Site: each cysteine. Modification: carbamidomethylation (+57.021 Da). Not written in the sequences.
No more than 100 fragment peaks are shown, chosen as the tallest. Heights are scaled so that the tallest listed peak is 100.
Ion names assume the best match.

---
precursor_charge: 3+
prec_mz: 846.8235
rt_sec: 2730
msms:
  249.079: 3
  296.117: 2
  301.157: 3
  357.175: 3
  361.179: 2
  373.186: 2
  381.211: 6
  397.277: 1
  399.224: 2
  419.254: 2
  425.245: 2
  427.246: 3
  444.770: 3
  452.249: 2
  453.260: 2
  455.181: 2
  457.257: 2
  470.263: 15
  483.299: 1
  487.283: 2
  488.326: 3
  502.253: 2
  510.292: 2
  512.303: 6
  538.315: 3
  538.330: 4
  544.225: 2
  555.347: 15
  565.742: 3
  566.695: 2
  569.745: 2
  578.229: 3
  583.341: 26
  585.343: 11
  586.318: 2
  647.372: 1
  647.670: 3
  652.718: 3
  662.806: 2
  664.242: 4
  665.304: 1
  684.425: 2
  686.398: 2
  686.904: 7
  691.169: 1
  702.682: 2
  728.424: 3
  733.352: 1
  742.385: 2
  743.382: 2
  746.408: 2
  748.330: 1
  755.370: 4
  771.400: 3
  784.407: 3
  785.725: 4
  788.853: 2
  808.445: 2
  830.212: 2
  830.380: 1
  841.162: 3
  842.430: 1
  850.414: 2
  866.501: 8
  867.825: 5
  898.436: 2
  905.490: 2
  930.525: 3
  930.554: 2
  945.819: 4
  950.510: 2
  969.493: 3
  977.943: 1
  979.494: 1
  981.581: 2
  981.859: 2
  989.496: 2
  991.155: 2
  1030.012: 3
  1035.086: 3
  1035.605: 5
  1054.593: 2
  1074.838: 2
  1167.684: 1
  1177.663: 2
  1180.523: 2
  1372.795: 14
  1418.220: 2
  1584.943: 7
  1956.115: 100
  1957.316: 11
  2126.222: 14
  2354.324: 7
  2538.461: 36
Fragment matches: 488.326 y4; 1177.663 y10; 686.398 y12^2 +PP; 1956.115 y17; 1035.086 y18^2 +L; 2126.222 y19 +G; 2354.324 y21 +DL; 470.263 b5; 583.341 b6 +L; 808.445 b8 +PQ; 1054.593 b10 +FV; 1167.684 b11 +L; 512.303 y9-NH3^2; 452.249 b5-H2O; 555.347 a6; 841.162 precursor-NH3^3; 2538.461 precursor; 357.175 internal-ADLG; 373.186 internal-PQF; 399.224 internal-DLGL; 585.343 internal-PQFVL
Peptide candidates: {"LADLGLPQFVLPPHERPAVSLLR": 0.90}
Elemental formula: C118H192N32O30 | Mass error: +0.2 ppm | Explained intensity: 56% | Backbone bonds with an ion: 9 of 22 | Protein's organism: Caulobacter vibrioides | Neutral mass: 2537.449 Da

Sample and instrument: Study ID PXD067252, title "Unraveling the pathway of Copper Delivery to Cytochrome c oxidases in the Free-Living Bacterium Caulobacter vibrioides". Taxon: Caulobacter vibrioides NA1000. Experimental condition: strain: NA1000; material: whole cells. Enzyme used for proteolysis: trypsin. What were the spectra measured on? timsTOF Pro.